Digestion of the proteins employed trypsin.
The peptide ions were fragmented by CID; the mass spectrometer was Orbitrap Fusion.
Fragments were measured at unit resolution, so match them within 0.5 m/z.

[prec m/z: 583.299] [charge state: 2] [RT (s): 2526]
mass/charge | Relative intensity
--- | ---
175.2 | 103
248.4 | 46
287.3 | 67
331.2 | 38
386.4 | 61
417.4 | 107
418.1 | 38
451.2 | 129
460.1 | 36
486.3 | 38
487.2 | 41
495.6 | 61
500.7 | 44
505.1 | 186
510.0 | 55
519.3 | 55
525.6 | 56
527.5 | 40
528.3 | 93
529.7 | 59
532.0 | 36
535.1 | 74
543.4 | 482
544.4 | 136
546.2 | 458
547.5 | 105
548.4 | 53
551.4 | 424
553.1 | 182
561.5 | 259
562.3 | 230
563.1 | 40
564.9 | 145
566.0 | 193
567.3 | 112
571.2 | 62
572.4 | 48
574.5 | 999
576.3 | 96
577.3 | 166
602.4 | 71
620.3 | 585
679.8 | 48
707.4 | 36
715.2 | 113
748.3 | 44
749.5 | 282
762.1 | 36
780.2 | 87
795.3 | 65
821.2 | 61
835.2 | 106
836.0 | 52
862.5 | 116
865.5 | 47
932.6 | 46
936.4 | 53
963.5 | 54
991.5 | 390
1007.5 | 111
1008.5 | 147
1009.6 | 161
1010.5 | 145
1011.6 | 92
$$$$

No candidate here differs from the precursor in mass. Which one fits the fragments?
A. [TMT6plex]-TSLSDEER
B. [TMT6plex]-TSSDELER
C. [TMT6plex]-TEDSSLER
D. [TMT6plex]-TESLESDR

Select B ([TMT6plex]-TSSDELER).

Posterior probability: 99%
Peak labels:
- parent-H2O++, 574.5
- b4, 620.3
- y4, 546.2
- b7, 991.5
- b5, 749.5
- b3, 505.1
- b6, 862.5
- y3, 417.4
- y7, 835.2
- y1, 175.2
- y4-H2O, 528.3
- b4-H2O, 602.4
- y2-NH3, 287.3
- a7, 963.5
- y7 M+1, 836.0
- y6, 748.3
- b3-H2O, 487.2